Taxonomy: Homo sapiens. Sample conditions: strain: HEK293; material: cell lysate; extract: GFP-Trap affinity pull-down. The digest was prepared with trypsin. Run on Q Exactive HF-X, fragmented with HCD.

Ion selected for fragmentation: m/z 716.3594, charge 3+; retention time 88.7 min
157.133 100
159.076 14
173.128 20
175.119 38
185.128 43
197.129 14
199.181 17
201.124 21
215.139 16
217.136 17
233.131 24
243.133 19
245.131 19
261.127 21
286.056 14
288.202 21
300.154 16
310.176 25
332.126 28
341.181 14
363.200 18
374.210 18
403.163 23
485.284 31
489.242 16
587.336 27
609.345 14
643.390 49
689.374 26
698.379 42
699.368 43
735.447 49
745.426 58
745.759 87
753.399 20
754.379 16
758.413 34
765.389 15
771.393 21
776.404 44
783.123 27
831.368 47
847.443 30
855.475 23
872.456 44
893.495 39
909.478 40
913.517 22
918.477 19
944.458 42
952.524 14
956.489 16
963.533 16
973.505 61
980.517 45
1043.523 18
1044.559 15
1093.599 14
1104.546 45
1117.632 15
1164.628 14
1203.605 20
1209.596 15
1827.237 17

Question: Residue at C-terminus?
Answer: Arginine, written R.

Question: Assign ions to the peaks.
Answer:
y_1: 175.119
y_2: 288.202
y_6: 643.390
y_7: 758.413
y_8: 872.456
y_9: 973.505
y_10: 1104.546
y_11: 1203.605
b_2: 261.127
b_3: 374.210
b_4: 489.242
b_8: 831.368
b_9: 944.458
b_10: 1043.523
y_9-NH3: 956.489
b_2-CH4SO: 197.129
a_2: 233.131

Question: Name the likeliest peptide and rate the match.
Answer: M[Oxidation]LLDPMGGIVMTNDGNAILR
Conf.: secure

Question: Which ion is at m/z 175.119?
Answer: It is y_1 at m/z 175.119: the last residue (R), charge 1+.

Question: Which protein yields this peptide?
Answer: T-complex protein 1 subunit gamma (CCT3, P49368), residues 49 to 68.

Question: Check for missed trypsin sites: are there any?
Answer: No, none.